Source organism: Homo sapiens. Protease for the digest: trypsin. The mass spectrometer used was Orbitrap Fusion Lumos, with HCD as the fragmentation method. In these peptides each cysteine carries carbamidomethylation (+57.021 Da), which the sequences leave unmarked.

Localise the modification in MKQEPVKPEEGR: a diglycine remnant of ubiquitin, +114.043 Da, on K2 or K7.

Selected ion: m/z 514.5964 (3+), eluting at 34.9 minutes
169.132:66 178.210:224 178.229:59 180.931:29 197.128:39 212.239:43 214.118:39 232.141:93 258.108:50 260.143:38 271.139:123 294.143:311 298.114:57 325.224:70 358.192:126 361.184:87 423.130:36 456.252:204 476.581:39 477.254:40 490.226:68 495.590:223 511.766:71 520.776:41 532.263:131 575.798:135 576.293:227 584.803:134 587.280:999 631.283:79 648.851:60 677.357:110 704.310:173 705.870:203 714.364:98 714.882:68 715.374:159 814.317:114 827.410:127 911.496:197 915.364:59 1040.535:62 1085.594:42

Ion(s) y8²⁺ at 456.252, y6 at 715.374 and y8 at 911.496: match for K2, no match for K7. MK(+114.04)QEPVKPEEGR, modified at K2.

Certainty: 0.99
Fragment matches:
587.280 y5
294.143 y5²⁺
576.293 y10-NH3²⁺
456.252 y8²⁺
705.870 y11²⁺
911.496 y8
715.374 y6
575.798 y10-H2O²⁺
584.803 y10²⁺
827.410 b6
358.192 y6²⁺
232.141 y2
361.184 y3
631.283 b4
511.766 y9-H2O²⁺
325.224 int(PVK)
490.226 y4
169.132 int(PV-CO)
1040.535 y9
258.108 int(QE)
520.776 y9²⁺
197.128 int(PV)